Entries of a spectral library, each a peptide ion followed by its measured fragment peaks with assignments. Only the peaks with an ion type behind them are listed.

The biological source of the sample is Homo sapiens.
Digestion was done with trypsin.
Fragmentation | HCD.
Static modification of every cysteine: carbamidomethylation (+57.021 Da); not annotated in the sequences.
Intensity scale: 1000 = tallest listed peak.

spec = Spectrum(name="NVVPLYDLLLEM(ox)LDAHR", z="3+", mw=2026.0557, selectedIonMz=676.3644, msms=[(175.119,97,"y1"),(183.150,186,"int. PL-CO"),(186.125,1000,"a2"),(197.129,50,"int. VP"),(211.145,194,"int. PL"),(214.120,833,"b2"),(295.179,36,"b3-H2O"),(296.162,42,"b3-NH3"),(312.180,67,"y2"),(313.188,296,"b3"),(374.211,94,"int. PLY"),(383.216,206,"y3"),(392.184,64,"int. LYD"),(489.236,292,"int. PLYD"),(498.246,78,"y4"),(505.270,33,"int. LYDL"),(572.305,66,"y14^3"),(602.322,173,"int. PLYDL"),(611.333,80,"y5"),(613.836,31,"y10^2"),(694.367,61,"y6-CH4SO"),(715.405,160,"int. PLYDLL"),(752.877,124,"y12^2"),(758.362,113,"y6"),(809.418,46,"y13^2"),(823.407,140,"y7-CH4SO"),(825.947,104,"y14-CH4SO^2"),(857.948,355,"y14^2"),(875.485,32,"y15-CH4SO^2"),(875.985,37,"y15-CH4SO^2 isotope"),(887.406,262,"y7"),(907.484,125,"y15^2"),(907.988,184,"y15^2 isotope"),(936.492,181,"y8-CH4SO"),(1000.492,294,"y8"),(1049.583,124,"y9-CH4SO"),(1113.574,163,"y9"),(1162.668,49,"y10-CH4SO"),(1226.664,57,"y10"),(1341.697,91,"y11"),(1440.761,44,"y12-CH4SO"),(1504.762,89,"y12")])
P(correct): 0.99

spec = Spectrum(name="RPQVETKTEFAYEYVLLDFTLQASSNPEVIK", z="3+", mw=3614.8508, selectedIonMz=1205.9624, msms=[(120.081,143,"imm F"),(129.103,137,"y1-H2O"),(130.087,112,"y1-NH3"),(136.076,134,"imm Y"),(147.113,222,"y1"),(197.129,136,"int. TL-H2O"),(215.140,315,"int. TL"),(260.197,150,"y2"),(326.172,102,"int. PEV"),(481.291,92,"b4"),(511.216,130,"int. EFAY"),(585.361,501,"y5"),(610.335,159,"b5"),(699.407,167,"y6"),(768.431,1000,"y7-H2O"),(786.438,207,"y7"),(790.393,108,"b13^2"),(790.895,143,"b13^2 isotope"),(839.469,96,"b7"),(871.922,196,"b14^2"),(873.469,508,"y8"),(921.460,354,"b15^2"),(944.507,481,"y9"),(978.013,209,"b16^2"),(1055.547,154,"y10-NH3"),(1069.559,179,"b9"),(1072.564,368,"y10"),(1092.058,295,"b18^2"),(1185.655,234,"y11"),(1207.609,168,"b20-NH3^2"),(1216.126,106,"b20^2"),(1286.700,273,"y12"),(1287.695,302,"y12 isotope"),(1433.771,153,"y13"),(1516.262,94,"b26^2"),(1548.795,239,"y14"),(1549.808,291,"y14 isotope"),(1661.866,147,"y15"),(1774.940,117,"y16")])
P(correct): 0.99

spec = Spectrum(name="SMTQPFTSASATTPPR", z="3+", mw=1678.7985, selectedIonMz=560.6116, msms=[(120.082,174,"imm F"),(131.083,113,"int. SA-CO"),(159.078,112,"int. SA"),(175.121,237,"y1"),(185.117,165,"y3^2"),(191.086,709,"a2"),(212.104,169,"int. TQ-H2O"),(217.135,373,"int. PF-CO"),(219.081,461,"b2"),(230.115,487,"int. TQ"),(245.130,288,"int. PF"),(255.147,61,"y2-NH3"),(272.173,101,"y2"),(302.120,153,"b3-H2O"),(320.129,153,"b3"),(328.168,149,"int. PFT-H2O"),(346.179,183,"int. PFT"),(351.216,73,"y3-H2O"),(352.200,218,"y3-NH3"),(356.195,82,"y7-H2O^2"),(369.227,1000,"y3"),(430.179,153,"b4-H2O"),(448.191,114,"b4"),(470.276,557,"y4"),(571.324,867,"y5"),(607.816,228,"y12-H2O^2"),(616.823,64,"y12^2"),(624.349,84,"y6-H2O"),(642.361,359,"y6"),(711.382,144,"y7-H2O"),(729.395,494,"y7"),(782.421,71,"y8-H2O"),(800.430,126,"y8"),(869.454,82,"y9-H2O"),(887.466,154,"y9"),(970.504,141,"y10-H2O"),(988.514,176,"y10"),(1232.627,64,"y12")])
P(correct): 0.99

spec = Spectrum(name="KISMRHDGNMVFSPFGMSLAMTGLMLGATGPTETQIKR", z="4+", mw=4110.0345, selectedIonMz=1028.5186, msms=[(175.120,168,"y1"),(302.152,92,"int. PFG"),(434.728,109,"b7^2"),(486.780,103,"y8^2"),(515.290,186,"y9^2"),(565.814,162,"y10^2"),(585.781,432,"b10^2"),(626.313,82,"b11-H2O^2"),(626.808,117,"b11-NH3^2"),(629.846,127,"y12^2"),(635.315,1000,"b11^2"),(645.409,148,"y5"),(700.344,96,"b12-NH3^2"),(708.850,683,"b12^2"),(743.356,359,"b13-H2O^2"),(752.366,894,"b13^2"),(868.447,148,"b7"),(870.119,192,"y25^3"),(874.429,163,"b15^2"),(887.485,103,"y17^2"),(899.128,81,"y26^3"),(902.941,126,"b16^2"),(968.457,117,"b17^2"),(972.552,457,"y8"),(988.524,186,"y19^2"),(1024.027,93,"precursor-H2O^4"),(1024.270,255,"precursor-NH3^4"),(1024.519,378,"precursor-NH3^4 isotope"),(1045.075,94,"y20^2"),(1068.523,117,"b19^2"),(1088.579,205,"y21^2"),(1104.031,112,"b20^2"),(1130.618,361,"y10"),(1182.612,211,"y23^2"),(1201.658,127,"y11"),(1248.604,90,"b23^2"),(1256.151,97,"y24^2"),(1258.678,466,"y12"),(1269.624,106,"b11"),(1304.682,632,"y25^2"),(1348.194,223,"y26^2"),(1416.689,76,"b12"),(1421.727,261,"y27^2"),(1485.715,104,"b13-H2O")])
P(correct): 0.99

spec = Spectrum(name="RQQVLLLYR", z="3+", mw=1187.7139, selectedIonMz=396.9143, msms=[(136.077,70,"imm Y"),(157.109,35,"y1-H2O"),(158.093,55,"y1-NH3"),(175.120,205,"y1"),(199.182,83,"int. LL-CO"),(207.118,139,"b3^2"),(227.176,71,"int. LL"),(256.653,64,"b4^2"),(285.168,143,"b2"),(302.195,120,"y7^3"),(321.160,122,"y2-NH3"),(338.184,281,"y2"),(385.234,102,"a3"),(390.910,29,"precursor-H2O^3"),(413.227,771,"b3"),(434.241,19,"y3-NH3"),(451.269,600,"y3"),(484.301,375,"a4"),(512.297,726,"b4"),(564.354,1000,"y4"),(597.387,95,"a5"),(625.381,335,"b5"),(677.438,352,"y5"),(738.470,74,"b6")])
P(correct): 0.99